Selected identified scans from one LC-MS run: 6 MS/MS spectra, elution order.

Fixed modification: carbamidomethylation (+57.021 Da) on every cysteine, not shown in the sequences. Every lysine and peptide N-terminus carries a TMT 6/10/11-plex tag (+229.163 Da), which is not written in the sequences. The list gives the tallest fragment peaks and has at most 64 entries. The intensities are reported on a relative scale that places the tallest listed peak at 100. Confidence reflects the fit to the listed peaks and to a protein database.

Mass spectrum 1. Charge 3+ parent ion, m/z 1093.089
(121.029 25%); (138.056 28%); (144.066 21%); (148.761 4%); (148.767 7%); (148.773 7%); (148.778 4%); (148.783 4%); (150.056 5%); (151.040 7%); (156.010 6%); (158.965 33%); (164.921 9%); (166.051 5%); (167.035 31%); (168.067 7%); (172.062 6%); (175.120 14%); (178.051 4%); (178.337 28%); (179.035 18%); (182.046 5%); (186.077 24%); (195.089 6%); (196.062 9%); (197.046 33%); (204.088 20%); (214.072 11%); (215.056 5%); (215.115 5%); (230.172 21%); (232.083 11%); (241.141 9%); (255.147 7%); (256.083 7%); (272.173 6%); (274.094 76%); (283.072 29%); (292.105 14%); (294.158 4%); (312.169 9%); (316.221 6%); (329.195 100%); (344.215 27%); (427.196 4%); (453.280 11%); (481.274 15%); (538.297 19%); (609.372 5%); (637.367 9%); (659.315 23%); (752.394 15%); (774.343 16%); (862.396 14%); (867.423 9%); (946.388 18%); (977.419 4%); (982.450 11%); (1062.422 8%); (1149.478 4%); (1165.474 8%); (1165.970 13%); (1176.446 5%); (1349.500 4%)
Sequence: NHGVDDDGDDDGDDGGT[Glycan:O-HexNAc1Hex1NeuAc2]DGPR
Estimated confidence: 90%
Next best: none
Chemical formula: C122[13C]4H190N31[15N]O70
Bonds covered: 14 of 20
Source protein: SPARC-like protein 1 (SPARCL1, Q14515)
Matched peaks:
(121.029 25%) <unassigned>; (138.056 28%) <oxonium HexNAc fragment>; (144.066 21%) <oxonium HexNAc fragment>; (148.761 4%) <unassigned>; (148.767 7%) <unassigned>; (148.773 7%) <unassigned>; (148.778 4%) <unassigned>; (148.783 4%) <unassigned>; (150.056 5%) <unassigned>; (151.040 7%) <unassigned>; (156.010 6%) <unassigned>; (158.965 33%) <unassigned>; (164.921 9%) <unassigned>; (166.051 5%) <unassigned>; (167.035 31%) <unassigned>; (168.067 7%) <oxonium HexNAc-2H2O>; (172.062 6%) <unassigned>; (175.120 14%) <y1>; (178.051 4%) <unassigned>; (178.337 28%) <unassigned>; (179.035 18%) <unassigned>; (182.046 5%) <unassigned>; (186.077 24%) <oxonium HexNAc-H2O>; (195.089 6%) <int HG>; (196.062 9%) <unassigned>; (197.046 33%) <unassigned>; (204.088 20%) <oxonium HexNAc>; (214.072 11%) <unassigned>; (215.056 5%) <unassigned>; (215.115 5%) <unassigned>; (230.172 21%) <intact tag>; (232.083 11%) <unassigned>; (241.141 9%) <b2++>; (255.147 7%) <y2-NH3>; (256.083 7%) <unassigned>; (272.173 6%) <y2>; (274.094 76%) <oxonium NeuAc-H2O>; (283.072 29%) <unassigned>; (292.105 14%) <oxonium NeuAc>; (294.158 4%) <int HGV>; (312.169 9%) <y3-NH3>; (316.221 6%) <a1>; (329.195 100%) <y3>; (344.215 27%) <b1>; (427.196 4%) <y4-NH3>; (453.280 11%) <a2>; (481.274 15%) <b2>; (538.297 19%) <b3>; (609.372 5%) <a4>; (637.367 9%) <b4>; (659.315 23%) <y7>; (752.394 15%) <b5>; (774.343 16%) <y8>; (862.396 14%) <unassigned>; (867.423 9%) <b6>; (946.388 18%) <y10>; (977.419 4%) <unassigned>; (982.450 11%) <b7>; (1062.422 8%) <unassigned>; (1149.478 4%) <unassigned>; (1165.474 8%) <Y0++>; (1165.970 13%) <Y0++ 13C>; (1176.446 5%) <y12>; (1349.500 4%) <unassigned>

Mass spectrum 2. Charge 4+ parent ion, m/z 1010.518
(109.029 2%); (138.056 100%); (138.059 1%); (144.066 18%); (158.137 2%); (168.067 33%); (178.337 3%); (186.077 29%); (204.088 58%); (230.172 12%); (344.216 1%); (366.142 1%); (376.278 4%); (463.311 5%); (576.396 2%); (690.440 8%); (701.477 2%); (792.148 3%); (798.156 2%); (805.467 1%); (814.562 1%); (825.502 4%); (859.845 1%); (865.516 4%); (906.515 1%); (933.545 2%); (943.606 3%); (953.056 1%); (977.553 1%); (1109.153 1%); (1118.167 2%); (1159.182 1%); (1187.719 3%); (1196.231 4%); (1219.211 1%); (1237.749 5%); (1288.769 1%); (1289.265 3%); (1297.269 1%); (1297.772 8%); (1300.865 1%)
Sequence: NKLEKNATDNISK plus an N-glycan near 1648 Da; its composition is open
Estimated confidence: 90%
Next best: none
Matched peaks:
(109.029 2%) <unassigned>; (138.056 100%) <oxonium HexNAc fragment>; (138.059 1%) <unassigned>; (144.066 18%) <oxonium HexNAc fragment>; (158.137 2%) <unassigned>; (168.067 33%) <oxonium HexNAc-2H2O>; (178.337 3%) <unassigned>; (186.077 29%) <oxonium HexNAc-H2O>; (204.088 58%) <oxonium HexNAc>; (230.172 12%) <intact tag>; (344.216 1%) <b1>; (366.142 1%) <oxonium HexHexNAc>; (376.278 4%) <y1>; (463.311 5%) <y2>; (576.396 2%) <y3>; (690.440 8%) <y4>; (701.477 2%) <b2>; (792.148 3%) <unassigned>; (798.156 2%) <unassigned>; (805.467 1%) <y5>; (814.562 1%) <b3>; (825.502 4%) <unassigned>; (859.845 1%) <unassigned>; (865.516 4%) <Y1+++>; (906.515 1%) <y6>; (933.545 2%) <unassigned>; (943.606 3%) <b4>; (953.056 1%) <unassigned>; (977.553 1%) <y7>; (1109.153 1%) <unassigned>; (1118.167 2%) <unassigned>; (1159.182 1%) <unassigned>; (1187.719 3%) <unassigned>; (1196.231 4%) <Y0++>; (1219.211 1%) <unassigned>; (1237.749 5%) <unassigned>; (1288.769 1%) <unassigned>; (1289.265 3%) <unassigned>; (1297.269 1%) <unassigned>; (1297.772 8%) <Y1++>; (1300.865 1%) <b5>

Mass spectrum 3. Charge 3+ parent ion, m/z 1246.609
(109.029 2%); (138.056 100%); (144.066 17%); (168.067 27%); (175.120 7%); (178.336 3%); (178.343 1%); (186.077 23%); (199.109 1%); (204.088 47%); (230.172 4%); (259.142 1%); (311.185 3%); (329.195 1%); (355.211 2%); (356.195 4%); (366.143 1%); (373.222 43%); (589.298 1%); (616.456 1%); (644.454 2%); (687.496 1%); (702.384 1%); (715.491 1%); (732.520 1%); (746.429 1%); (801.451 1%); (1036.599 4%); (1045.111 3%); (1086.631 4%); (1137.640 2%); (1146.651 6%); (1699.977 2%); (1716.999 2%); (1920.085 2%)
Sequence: GKANSTGTLVITDPTR carrying about 1648 Da of N-glycan of unsettled composition, taking the precursor as the M+1 isotope peak
Estimated confidence: 90%
Next best: none
Matched peaks:
(109.029 2%) <unassigned>; (138.056 100%) <oxonium HexNAc fragment>; (144.066 17%) <oxonium HexNAc fragment>; (168.067 27%) <oxonium HexNAc-2H2O>; (175.120 7%) <y1>; (178.336 3%) <unassigned>; (178.343 1%) <unassigned>; (186.077 23%) <oxonium HexNAc-H2O>; (199.109 1%) <int PT>; (204.088 47%) <oxonium HexNAc>; (230.172 4%) <intact tag>; (259.142 1%) <y2-NH3>; (311.185 3%) <unassigned>; (329.195 1%) <unassigned>; (355.211 2%) <y3-H2O>; (356.195 4%) <y3-NH3>; (366.143 1%) <oxonium HexHexNAc>; (373.222 43%) <y3>; (589.298 1%) <y5>; (616.456 1%) <a2>; (644.454 2%) <b2>; (687.496 1%) <a3>; (702.384 1%) <y6>; (715.491 1%) <b3>; (732.520 1%) <unassigned>; (746.429 1%) <unassigned>; (801.451 1%) <y7>; (1036.599 4%) <unassigned>; (1045.111 3%) <Y0++>; (1086.631 4%) <unassigned>; (1137.640 2%) <unassigned>; (1146.651 6%) <Y1++>; (1699.977 2%) <b13-NH3>; (1716.999 2%) <b13>; (1920.085 2%) <unassigned>

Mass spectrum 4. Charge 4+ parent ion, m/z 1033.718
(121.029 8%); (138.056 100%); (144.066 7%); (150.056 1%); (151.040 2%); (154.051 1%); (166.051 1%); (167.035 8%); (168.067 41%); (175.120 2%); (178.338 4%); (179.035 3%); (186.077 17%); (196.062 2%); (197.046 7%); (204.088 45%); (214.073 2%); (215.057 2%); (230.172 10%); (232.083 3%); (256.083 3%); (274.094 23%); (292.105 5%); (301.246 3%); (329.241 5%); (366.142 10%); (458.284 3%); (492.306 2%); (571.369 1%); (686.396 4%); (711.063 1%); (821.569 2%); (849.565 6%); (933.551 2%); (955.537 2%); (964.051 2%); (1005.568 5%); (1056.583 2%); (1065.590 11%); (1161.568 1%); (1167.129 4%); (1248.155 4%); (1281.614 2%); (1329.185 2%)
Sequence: VYKPSAGN[Glycan:HexNAc4Hex5NeuAc2]NSLYR
Estimated confidence: 90%
Next best: none
Chemical formula: C165[13C]8H277N27[15N]2O85
Bonds covered: 4 of 12
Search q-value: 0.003
Source protein: Beta-2-glycoprotein 1 (APOH, P02749)
Matched peaks:
(121.029 8%) <unassigned>; (138.056 100%) <oxonium HexNAc fragment>; (144.066 7%) <oxonium HexNAc fragment>; (150.056 1%) <unassigned>; (151.040 2%) <unassigned>; (154.051 1%) <unassigned>; (166.051 1%) <unassigned>; (167.035 8%) <unassigned>; (168.067 41%) <oxonium HexNAc-2H2O>; (175.120 2%) <y1>; (178.338 4%) <unassigned>; (179.035 3%) <unassigned>; (186.077 17%) <oxonium HexNAc-H2O>; (196.062 2%) <unassigned>; (197.046 7%) <unassigned>; (204.088 45%) <oxonium HexNAc>; (214.073 2%) <unassigned>; (215.057 2%) <unassigned>; (230.172 10%) <intact tag>; (232.083 3%) <unassigned>; (256.083 3%) <unassigned>; (274.094 23%) <oxonium NeuAc-H2O>; (292.105 5%) <oxonium NeuAc>; (301.246 3%) <a1>; (329.241 5%) <b1>; (366.142 10%) <oxonium HexHexNAc>; (458.284 3%) <unassigned>; (492.306 2%) <b2>; (571.369 1%) <unassigned>; (686.396 4%) <b9-H2O++>; (711.063 1%) <unassigned>; (821.569 2%) <a3>; (849.565 6%) <b3>; (933.551 2%) <unassigned>; (955.537 2%) <unassigned>; (964.051 2%) <Y0++>; (1005.568 5%) <unassigned>; (1056.583 2%) <unassigned>; (1065.590 11%) <Y1++>; (1161.568 1%) <unassigned>; (1167.129 4%) <Y2++>; (1248.155 4%) <Y3++>; (1281.614 2%) <unassigned>; (1329.185 2%) <Y4++>

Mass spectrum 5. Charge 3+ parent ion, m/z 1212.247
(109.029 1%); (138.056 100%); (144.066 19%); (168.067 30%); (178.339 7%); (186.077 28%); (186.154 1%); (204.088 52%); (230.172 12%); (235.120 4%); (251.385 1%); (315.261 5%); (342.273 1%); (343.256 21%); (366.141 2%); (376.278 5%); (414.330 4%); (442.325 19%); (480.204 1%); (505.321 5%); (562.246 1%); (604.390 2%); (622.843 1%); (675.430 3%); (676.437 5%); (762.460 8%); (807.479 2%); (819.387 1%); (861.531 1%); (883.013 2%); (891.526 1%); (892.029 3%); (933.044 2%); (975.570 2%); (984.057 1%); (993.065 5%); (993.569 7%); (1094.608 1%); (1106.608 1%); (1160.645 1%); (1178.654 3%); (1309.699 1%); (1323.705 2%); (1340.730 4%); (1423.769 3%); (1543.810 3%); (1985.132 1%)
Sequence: LVPHMNVSAVEK plus an N-glycan near 1851 Da; its composition is open, taking the precursor as the M+2 isotope peak
Estimated confidence: 90%
Next best: none
Matched peaks:
(109.029 1%) <unassigned>; (138.056 100%) <oxonium HexNAc fragment>; (144.066 19%) <oxonium HexNAc fragment>; (168.067 30%) <oxonium HexNAc-2H2O>; (178.339 7%) <unassigned>; (186.077 28%) <oxonium HexNAc-H2O>; (186.154 1%) <unassigned>; (204.088 52%) <oxonium HexNAc>; (230.172 12%) <intact tag>; (235.120 4%) <int PH>; (251.385 1%) <unassigned>; (315.261 5%) <a1>; (342.273 1%) <unassigned>; (343.256 21%) <b1>; (366.141 2%) <oxonium HexHexNAc>; (376.278 5%) <y1>; (414.330 4%) <a2>; (442.325 19%) <b2>; (480.204 1%) <int PHMN>; (505.321 5%) <y2>; (562.246 1%) <unassigned>; (604.390 2%) <y3>; (622.843 1%) <unassigned>; (675.430 3%) <y4>; (676.437 5%) <b4>; (762.460 8%) <y5>; (807.479 2%) <b5>; (819.387 1%) <unassigned>; (861.531 1%) <y6>; (883.013 2%) <unassigned>; (891.526 1%) <Y0++>; (892.029 3%) <Y0++ 13C>; (933.044 2%) <unassigned>; (975.570 2%) <y7>; (984.057 1%) <unassigned>; (993.065 5%) <Y1++>; (993.569 7%) <Y1++ 13C>; (1094.608 1%) <Y2++>; (1106.608 1%) <y8>; (1160.645 1%) <b9-H2O>; (1178.654 3%) <b9>; (1309.699 1%) <unassigned>; (1323.705 2%) <y10-NH3>; (1340.730 4%) <y10>; (1423.769 3%) <unassigned>; (1543.810 3%) <unassigned>; (1985.132 1%) <Y1>

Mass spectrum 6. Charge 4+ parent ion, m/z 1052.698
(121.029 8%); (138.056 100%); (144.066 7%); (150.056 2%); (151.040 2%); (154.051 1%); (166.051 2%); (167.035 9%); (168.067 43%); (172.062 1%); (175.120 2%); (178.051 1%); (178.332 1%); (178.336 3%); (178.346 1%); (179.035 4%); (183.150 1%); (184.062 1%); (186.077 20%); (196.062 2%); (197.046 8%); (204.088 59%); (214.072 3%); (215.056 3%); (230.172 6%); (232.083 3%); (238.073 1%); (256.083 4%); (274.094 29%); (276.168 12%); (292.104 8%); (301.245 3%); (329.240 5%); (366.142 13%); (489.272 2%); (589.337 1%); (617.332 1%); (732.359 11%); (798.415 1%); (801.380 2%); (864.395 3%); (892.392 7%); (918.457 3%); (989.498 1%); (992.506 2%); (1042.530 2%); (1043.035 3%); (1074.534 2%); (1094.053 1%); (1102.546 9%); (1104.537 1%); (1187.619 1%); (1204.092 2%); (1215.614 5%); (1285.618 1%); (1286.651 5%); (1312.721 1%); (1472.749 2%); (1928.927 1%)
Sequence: VCQDCPLLAPLN[Glycan:HexNAc4Hex5NeuAc2]DTR selected as M+2
Estimated confidence: 90%
Next best: none
Chemical formula: C165[13C]4H278N29[15N]O88S2
Bonds covered: 9 of 14
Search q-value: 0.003
Source protein: Alpha-2-HS-glycoprotein (AHSG, P02765)
Matched peaks:
(121.029 8%) <unassigned>; (138.056 100%) <oxonium HexNAc fragment>; (144.066 7%) <oxonium HexNAc fragment>; (150.056 2%) <unassigned>; (151.040 2%) <unassigned>; (154.051 1%) <unassigned>; (166.051 2%) <unassigned>; (167.035 9%) <unassigned>; (168.067 43%) <oxonium HexNAc-2H2O>; (172.062 1%) <unassigned>; (175.120 2%) <y1>; (178.051 1%) <unassigned>; (178.332 1%) <unassigned>; (178.336 3%) <unassigned>; (178.346 1%) <unassigned>; (179.035 4%) <unassigned>; (183.150 1%) <unassigned>; (184.062 1%) <unassigned>; (186.077 20%) <oxonium HexNAc-H2O>; (196.062 2%) <unassigned>; (197.046 8%) <unassigned>; (204.088 59%) <oxonium HexNAc>; (214.072 3%) <unassigned>; (215.056 3%) <unassigned>; (230.172 6%) <intact tag>; (232.083 3%) <unassigned>; (238.073 1%) <unassigned>; (256.083 4%) <unassigned>; (274.094 29%) <oxonium NeuAc-H2O>; (276.168 12%) <y2>; (292.104 8%) <oxonium NeuAc>; (301.245 3%) <a1>; (329.240 5%) <b1>; (366.142 13%) <oxonium HexHexNAc>; (489.272 2%) <b2>; (589.337 1%) <a3>; (617.332 1%) <b3>; (732.359 11%) <b4>; (798.415 1%) <unassigned>; (801.380 2%) <unassigned>; (864.395 3%) <a5>; (892.392 7%) <b5>; (918.457 3%) <unassigned>; (989.498 1%) <unassigned>; (992.506 2%) <unassigned>; (1042.530 2%) <unassigned>; (1043.035 3%) <unassigned>; (1074.534 2%) <unassigned>; (1094.053 1%) <unassigned>; (1102.546 9%) <Y1++>; (1104.537 1%) <unassigned>; (1187.619 1%) <a8>; (1204.092 2%) <Y2++>; (1215.614 5%) <b8>; (1285.618 1%) <unassigned>; (1286.651 5%) <b9>; (1312.721 1%) <unassigned>; (1472.749 2%) <unassigned>; (1928.927 1%) <unassigned>

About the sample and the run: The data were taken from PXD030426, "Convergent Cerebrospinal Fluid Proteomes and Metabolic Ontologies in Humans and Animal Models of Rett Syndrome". The study covers Homo sapiens and Rattus norvegicus. The study compares proteomes of wild type and Mecp2 knockout rat cortex, hippocampus and cerebrospinal fluid at postnatal day 25, cerebrospinal fluid of Rett syndrome patients before and after recombinant IGF-1 treatment, and LUHMES neurons carrying Mecp2 knockout or disease-associated point mutations. Tissue and cell samples were TMT-labelled; cerebrospinal fluid was measured label-free. Only two TMT pooled runs are deposited here. The proteins had been digested by trypsin. Data were collected with HCD fragmentation on Orbitrap Fusion Lumos.